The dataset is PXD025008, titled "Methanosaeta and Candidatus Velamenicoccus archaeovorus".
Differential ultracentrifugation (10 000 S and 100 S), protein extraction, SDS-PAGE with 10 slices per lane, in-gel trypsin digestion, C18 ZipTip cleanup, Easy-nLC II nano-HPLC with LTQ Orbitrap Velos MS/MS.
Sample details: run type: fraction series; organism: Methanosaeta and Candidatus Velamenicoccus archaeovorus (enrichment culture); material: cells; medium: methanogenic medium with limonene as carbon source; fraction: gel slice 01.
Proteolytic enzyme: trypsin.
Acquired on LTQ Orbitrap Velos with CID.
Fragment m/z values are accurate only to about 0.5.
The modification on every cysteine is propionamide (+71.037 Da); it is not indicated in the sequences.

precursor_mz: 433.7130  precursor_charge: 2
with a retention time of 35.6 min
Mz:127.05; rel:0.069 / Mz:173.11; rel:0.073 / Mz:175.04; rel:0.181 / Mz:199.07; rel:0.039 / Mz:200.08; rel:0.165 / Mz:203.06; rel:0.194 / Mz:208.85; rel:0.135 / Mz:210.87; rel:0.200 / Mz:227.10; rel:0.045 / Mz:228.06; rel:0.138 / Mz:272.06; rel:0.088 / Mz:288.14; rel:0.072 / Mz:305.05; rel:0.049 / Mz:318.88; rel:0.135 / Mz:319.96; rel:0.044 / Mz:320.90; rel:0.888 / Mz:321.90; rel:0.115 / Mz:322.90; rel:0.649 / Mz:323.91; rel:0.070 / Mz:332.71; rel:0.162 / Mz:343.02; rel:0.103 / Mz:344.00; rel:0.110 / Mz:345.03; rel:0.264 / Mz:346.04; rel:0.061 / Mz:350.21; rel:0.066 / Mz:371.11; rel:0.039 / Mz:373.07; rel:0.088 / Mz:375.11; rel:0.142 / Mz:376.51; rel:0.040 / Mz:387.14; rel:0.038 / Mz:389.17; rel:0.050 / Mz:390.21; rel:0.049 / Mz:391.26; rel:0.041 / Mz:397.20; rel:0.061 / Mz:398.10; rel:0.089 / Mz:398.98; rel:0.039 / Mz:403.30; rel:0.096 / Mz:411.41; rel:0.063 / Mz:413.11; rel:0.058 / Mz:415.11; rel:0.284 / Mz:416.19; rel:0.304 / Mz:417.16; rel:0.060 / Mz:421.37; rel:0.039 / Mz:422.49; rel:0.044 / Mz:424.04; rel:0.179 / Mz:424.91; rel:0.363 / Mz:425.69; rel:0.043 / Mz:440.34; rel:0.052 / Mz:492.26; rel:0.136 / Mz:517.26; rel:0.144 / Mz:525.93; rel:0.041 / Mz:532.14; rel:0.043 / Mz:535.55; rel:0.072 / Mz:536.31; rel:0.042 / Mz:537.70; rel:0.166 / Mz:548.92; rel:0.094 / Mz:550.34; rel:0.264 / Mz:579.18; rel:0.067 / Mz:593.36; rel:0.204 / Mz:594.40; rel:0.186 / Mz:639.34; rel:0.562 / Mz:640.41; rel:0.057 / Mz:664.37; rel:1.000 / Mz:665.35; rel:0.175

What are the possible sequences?
1) AMFNDLR (almost certain)

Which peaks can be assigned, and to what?
y1 or a2 at 175.04, b2 at 203.06, y2 at 288.14, y5^2 at 332.71, b3 at 350.21, y3 at 403.30, prec-H2O^2 at 424.91, y4 at 517.26, b5 at 579.18, y5 at 664.37, y5 isotope at 665.35

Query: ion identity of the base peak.
You are looking at y5 at m/z 664.37, which corresponds to the last 5 residues (FNDLR), charge 1+.